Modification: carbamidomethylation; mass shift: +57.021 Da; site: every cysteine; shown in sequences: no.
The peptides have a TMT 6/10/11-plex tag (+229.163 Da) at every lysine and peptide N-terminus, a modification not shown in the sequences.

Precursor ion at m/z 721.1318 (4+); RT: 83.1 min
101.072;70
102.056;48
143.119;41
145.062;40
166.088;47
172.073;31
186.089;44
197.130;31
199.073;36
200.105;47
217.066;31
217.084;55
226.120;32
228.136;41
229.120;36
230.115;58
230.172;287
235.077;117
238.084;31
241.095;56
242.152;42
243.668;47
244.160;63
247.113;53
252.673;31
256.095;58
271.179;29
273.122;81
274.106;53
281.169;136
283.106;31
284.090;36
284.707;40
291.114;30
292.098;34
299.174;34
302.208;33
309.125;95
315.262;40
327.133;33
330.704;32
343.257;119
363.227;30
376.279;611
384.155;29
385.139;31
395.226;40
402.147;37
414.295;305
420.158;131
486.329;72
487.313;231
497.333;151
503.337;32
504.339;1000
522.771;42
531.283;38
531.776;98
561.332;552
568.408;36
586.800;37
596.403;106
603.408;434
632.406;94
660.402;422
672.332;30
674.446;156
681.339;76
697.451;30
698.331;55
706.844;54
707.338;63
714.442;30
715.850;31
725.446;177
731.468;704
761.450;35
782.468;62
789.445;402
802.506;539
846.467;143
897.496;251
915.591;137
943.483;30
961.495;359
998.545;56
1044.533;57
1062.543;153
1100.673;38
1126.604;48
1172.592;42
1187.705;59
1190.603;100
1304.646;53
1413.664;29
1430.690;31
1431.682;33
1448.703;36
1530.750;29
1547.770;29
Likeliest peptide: LAM(+15.99)VEGDTQNGSVM(+15.99)SGQIAGAVQK - confident
Molecular formula: C114[13C]8H207N31[15N]2O42S2 | Calculated monoisotopic mass: 2880.4727 Da | Share of listed intensity explained: 86% | Backbone bonds with an ion: 21 of 23 | Neutral mass: 2880.498 Da
Explained peaks: 101.072 -> Imm-Q, 102.056 -> Imm-E, 145.062 -> internal GS, 172.073 -> internal NG, 186.089 -> internal GQ, 199.073 -> internal DT-H2O, 200.105 -> internal AGA, 217.066 -> internal M(+15.99)S-H2O, 217.084 -> internal DT, 228.136 -> internal VQ, 229.120 -> internal VE, 230.115 -> internal TQ, 230.172 -> tag ion, 235.077 -> internal M(+15.99)S, 242.152 -> internal QI, 244.160 -> y2-NH3 2+, 247.113 -> internal M(+15.99)V, 252.673 -> y2 2+, 256.095 -> internal GDT-H2O, 273.122 -> internal SGQ, 274.106 -> internal GDT, 292.098 -> internal M(+15.99)SG, 299.174 -> internal GQI, 302.208 -> y3 2+, 315.262 -> a1, 343.257 -> b1, 376.279 -> y1, 414.295 -> b2, 420.158 -> internal M(+15.99)SGQ, 486.329 -> y2-H2O, 487.313 -> y2-NH3, 497.333 -> b3-CH4SO, 504.339 -> y2, 561.332 -> b3, 596.403 -> b4-CH4SO, 603.408 -> y3, 632.406 -> a4, 660.402 -> b4, 674.446 -> y4, 714.442 -> y5-NH3, 725.446 -> b5-CH4SO, 731.468 -> y5, 761.450 -> a5, 782.468 -> b6-CH4SO, 789.445 -> b5, 802.506 -> y6, 846.467 -> b6, 897.496 -> b7-CH4SO, 915.591 -> y7, 943.483 -> b7-H2O, 961.495 -> b7, 998.545 -> b8-CH4SO, 1044.533 -> b8-H2O, 1062.543 -> b8, 1100.673 -> y9, 1126.604 -> b9-CH4SO, 1172.592 -> b9-H2O, 1187.705 -> y10, 1190.603 -> b9, 1304.646 -> b10, 1430.690 -> b12-H2O, 1431.682 -> b12-NH3, 1448.703 -> b12, 1530.750 -> b13-NH3, 1547.770 -> b13

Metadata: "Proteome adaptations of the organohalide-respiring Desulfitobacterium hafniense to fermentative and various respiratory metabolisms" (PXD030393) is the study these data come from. Organism(s): Desulfitobacterium hafniense DCB-2. The sample: strain: DCB-2; material: cells; extract: OFF-Gel peptide fraction; fraction: 02. Digestion of the proteins employed trypsin. The mass spectrometer used was Orbitrap Fusion Lumos, with HCD as the fragmentation method.